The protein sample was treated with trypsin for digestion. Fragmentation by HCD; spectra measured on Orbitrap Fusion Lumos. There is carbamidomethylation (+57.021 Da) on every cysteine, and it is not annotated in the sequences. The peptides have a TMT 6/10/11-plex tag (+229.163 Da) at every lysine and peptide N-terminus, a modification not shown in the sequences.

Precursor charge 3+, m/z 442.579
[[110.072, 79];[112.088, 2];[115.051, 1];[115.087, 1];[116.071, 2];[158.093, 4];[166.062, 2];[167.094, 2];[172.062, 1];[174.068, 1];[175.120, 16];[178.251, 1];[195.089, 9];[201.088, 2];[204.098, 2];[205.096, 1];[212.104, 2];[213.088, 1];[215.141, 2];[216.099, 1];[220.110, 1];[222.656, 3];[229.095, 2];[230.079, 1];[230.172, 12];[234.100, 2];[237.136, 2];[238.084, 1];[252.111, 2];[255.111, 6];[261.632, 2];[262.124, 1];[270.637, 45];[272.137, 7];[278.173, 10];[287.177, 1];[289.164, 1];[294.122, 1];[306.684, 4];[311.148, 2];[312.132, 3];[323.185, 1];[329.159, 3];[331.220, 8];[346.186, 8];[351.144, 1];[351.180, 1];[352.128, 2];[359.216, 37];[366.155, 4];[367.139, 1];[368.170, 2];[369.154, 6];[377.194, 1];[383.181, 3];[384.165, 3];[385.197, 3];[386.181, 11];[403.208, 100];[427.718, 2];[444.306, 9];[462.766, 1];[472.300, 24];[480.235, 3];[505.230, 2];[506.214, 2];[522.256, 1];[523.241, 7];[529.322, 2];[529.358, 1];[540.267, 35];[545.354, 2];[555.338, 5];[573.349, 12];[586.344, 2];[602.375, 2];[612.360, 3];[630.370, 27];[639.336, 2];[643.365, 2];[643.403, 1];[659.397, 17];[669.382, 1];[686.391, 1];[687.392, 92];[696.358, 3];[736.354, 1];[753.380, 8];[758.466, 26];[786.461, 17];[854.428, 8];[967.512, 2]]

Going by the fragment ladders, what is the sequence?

The precursor is at m/z 442.579, its charge is 3+, and its neutral mass is 1324.715 Da.

The y-ion series, read from the C-terminus, with a start of 19.018 (water plus a proton):
y1 175.120: +156.102 = R
y2 289.164: +114.044 = N
y3 346.186: +57.022 = G
y4 403.208: +57.022 = G
y5 540.267: +137.059 = H
y6 639.336: +99.069 = V
y7 696.358: +57.022 = G
y8 753.380: +57.022 = G
y9 854.428: +101.048 = T
y10 967.512: +113.084 = L/I
Delta (MH+ - last y): 358.21 = E with the terminal +229.16

b ladder, read from the N-terminal end, beginning with a proton (1.007):
b1 359.216: +358.209 = E with the terminal +229.16
b2 472.300: +113.084 = L/I
b3 573.349: +101.049 = T
b4 630.370: +57.021 = G
b5 687.392: +57.022 = G
b6 786.461: +99.069 = V

Record: peptide EITGGVHGGNR, matched; mass 1324.705 Da, calculated. Note that the steps do not separate L from I.

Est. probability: 99%
Annotated peaks: 110.072: immonium H | 112.088: immonium R-17 | 115.051: int(GG) | 158.093: y1-17 | 167.094: int(HG-28) | 175.120: y1 | 195.089: int(HG) | 215.141: int(IT) | 216.099: int(TGG) | 229.095: int(GGN) | 230.172: cleaved tag | 237.136: int(VH) | 252.111: int(HGG) | 262.124: y5-17(2+) | 270.637: y5(2+) | 272.137: y2-17 | 289.164: y2 | 329.159: y3-17 | 331.220: a1 | 346.186: y3 | 351.180: int(GGVH) | 359.216: b1 | 366.155: int(HGGN) | 377.194: y8(2+) | 385.197: y4-18 | 386.181: y4-17 | 403.208: y4 | 427.718: y9(2+) | 444.306: a2 | 472.300: b2 | 523.241: y5-17 | 540.267: y5 | 545.354: a3 | 555.338: b3-18 | 573.349: b3 | 602.375: a4 | 612.360: b4-18 | 630.370: b4 | 639.336: y6 | 659.397: a5 | 669.382: b5-18 | 687.392: b5 | 696.358: y7 | 736.354: y8-17 | 753.380: y8 | 758.466: a6 | 786.461: b6 | 854.428: y9 | 967.512: y10